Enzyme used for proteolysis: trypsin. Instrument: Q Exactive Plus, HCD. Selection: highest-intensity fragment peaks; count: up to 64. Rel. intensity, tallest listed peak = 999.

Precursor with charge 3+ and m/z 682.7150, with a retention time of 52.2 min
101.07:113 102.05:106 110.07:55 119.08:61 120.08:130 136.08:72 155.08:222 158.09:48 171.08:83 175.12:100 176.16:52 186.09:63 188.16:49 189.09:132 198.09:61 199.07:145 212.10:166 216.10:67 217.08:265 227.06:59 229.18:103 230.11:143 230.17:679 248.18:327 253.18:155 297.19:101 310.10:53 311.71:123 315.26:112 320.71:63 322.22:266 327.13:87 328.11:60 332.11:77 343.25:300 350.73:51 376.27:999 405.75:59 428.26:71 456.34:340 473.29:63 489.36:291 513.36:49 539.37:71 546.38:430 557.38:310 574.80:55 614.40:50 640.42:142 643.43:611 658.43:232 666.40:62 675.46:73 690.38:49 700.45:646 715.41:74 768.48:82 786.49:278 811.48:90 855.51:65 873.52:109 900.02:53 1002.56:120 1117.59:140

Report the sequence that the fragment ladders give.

Precursor neutral mass is 2045.123 Da (m/z 682.7150, charge state 3+).

y series, C-terminal end first, starting from the mass of water plus a proton (19.018):
y1 376.27: +357.25 = K(+229.16)
y2 489.36: +113.09 = L/I
y3 546.38: +57.02 = G
y4 643.43: +97.05 = P
y5 700.45: +57.02 = G
Delta (MH+ - last y): 1345.68 = residues left unassigned

Here is the b series, read from the N-terminus and starting from a proton (1.007):
b1 343.25: +342.24 = L/I with the terminal +229.16
b2 456.34: +113.09 = L/I
b3 557.38: +101.04 = T
b4 658.43: +101.05 = T
b5 786.49: +128.06 = Q
b6 873.52: +87.03 = S
b7 1002.56: +129.04 = E
b8 1117.59: +115.03 = D

Between the cleavages of b 1117.59 and y 700.45, by the precursor mass: 229.10 = a gap consistent with Q + T

Partial sequence: [TMT6plex]-LLTTQSED[229.10 Da]GPGLK[TMT6plex]. L is written for L/I.

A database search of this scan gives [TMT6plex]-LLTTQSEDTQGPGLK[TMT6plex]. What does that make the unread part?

229.10: TQ, 229.106 by calculation
Calculated mass 2045.141 Da; observed 2045.123 Da.

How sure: 0.99
Peak assignments:
immonium Q	101.07
immonium E	102.05
internal GP	155.08
internal QG-CO	158.09
internal QG	186.09
internal SE-CO	189.09
internal QS-H2O	198.09
internal SE-H2O	199.07
internal GPG	212.10
internal QS	216.10
internal SE	217.08
internal TQ	230.11
cleaved tag	230.17
a1	315.26
y4++	322.22
internal SED	332.11
b1	343.25
y5++	350.73
y1	376.27
b2	456.34
y2	489.36
b3-H2O	539.37
y3	546.38
b3	557.38
b4-H2O	640.42
y4	643.43
b4	658.43
y5	700.45
b5-H2O	768.48
b5	786.49
y6-NH3	811.48
b6-H2O	855.51
b6	873.52
b7	1002.56
b8	1117.59